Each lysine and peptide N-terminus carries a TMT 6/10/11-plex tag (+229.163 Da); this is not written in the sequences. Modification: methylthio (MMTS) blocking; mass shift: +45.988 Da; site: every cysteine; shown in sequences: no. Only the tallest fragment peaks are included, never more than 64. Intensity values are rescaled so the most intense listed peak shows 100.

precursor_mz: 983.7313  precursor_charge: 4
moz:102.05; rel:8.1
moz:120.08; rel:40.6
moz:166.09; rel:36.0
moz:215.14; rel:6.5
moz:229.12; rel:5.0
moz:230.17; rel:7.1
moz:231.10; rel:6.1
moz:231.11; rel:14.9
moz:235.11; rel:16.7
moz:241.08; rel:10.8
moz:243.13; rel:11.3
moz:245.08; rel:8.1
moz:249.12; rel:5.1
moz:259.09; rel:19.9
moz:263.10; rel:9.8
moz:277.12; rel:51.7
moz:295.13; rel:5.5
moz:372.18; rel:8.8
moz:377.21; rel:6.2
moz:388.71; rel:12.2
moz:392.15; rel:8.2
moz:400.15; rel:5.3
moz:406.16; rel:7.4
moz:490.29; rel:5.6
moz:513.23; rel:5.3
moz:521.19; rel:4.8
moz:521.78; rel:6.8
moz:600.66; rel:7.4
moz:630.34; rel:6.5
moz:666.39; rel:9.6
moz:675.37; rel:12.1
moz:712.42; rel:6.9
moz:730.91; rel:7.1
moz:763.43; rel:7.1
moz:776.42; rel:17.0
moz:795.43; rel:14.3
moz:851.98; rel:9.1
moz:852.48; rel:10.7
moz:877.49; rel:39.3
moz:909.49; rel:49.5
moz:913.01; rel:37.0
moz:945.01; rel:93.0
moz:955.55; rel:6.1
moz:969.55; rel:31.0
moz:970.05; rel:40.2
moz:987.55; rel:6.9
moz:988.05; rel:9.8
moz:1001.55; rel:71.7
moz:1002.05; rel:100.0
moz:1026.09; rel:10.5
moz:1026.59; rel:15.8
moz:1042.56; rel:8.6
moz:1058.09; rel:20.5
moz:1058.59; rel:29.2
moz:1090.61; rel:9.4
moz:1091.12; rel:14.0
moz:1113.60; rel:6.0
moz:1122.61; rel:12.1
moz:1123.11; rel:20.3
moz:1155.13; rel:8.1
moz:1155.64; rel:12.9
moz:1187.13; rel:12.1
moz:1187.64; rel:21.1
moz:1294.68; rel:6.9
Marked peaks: y1+ = 166.09, y2+ = 295.13, b1+ = 377.21, b2+ = 490.29, b4+ = 675.37, b5+ = 776.42, b8++ = 666.39, b9++ = 730.91, b10++ = 795.43, b11++ = 851.98, b12++ = 909.49, b13++ = 945.01, b14++ = 1001.55, b15++ = 1058.09, b16++ = 1122.61, b17++ = 1187.13, y2-H2O+ = 277.12, y3-H2O+ = 406.16, b5-CH4SO+ = 712.42, b16-H2O++ = 1113.60, TI internal = 215.14, LD internal = 229.12, EE-CO internal = 231.10, DF-CO internal = 235.11, EE-H2O internal = 241.08, EL internal = 243.13, DE internal = 245.08, EE internal = 259.09, DF internal = 263.10, EEL internal = 372.18, DFE internal = 392.15, DFEE internal = 521.19, E immonium = 102.05, F immonium = 120.08, tag ion = 230.17, b11++ 13C = 852.48, b14++ 13C = 1002.05, b15++ 13C = 1058.59, b16++ 13C = 1123.11, b17++ 13C = 1187.64
Likeliest peptide: M(+15.99)LGQTPTKEELDAIIEEVDEDGSGTIDFEEF, confident, 99%
Modified residues: oxidation on M1 | Chemical formula: C165[13C]8H269N35[15N]2O64S | Monoisotopic mass: 3930.8862 Da | Precursor error: +2.5 ppm | Matched intensity: 71% | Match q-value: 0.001 | Peptide ends: one end was not made by the enzyme | Order not shown by the fragments: G3-Q4, P6-K8, V18-E29

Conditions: Source species: Mus musculus. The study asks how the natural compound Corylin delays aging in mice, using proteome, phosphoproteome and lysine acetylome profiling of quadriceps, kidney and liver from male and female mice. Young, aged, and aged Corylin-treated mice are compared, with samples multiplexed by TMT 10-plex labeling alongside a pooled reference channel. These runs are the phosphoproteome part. Experimental condition: strain: C57BL/6J; material: quadriceps muscle; extract: TiO2 phosphopeptide enrichment (acetyl-lysine flow-through); sex: male; mixed groups: young, aged, aged + Corylin, pooled reference. Digestion enzyme: trypsin. Run on Orbitrap Fusion Lumos.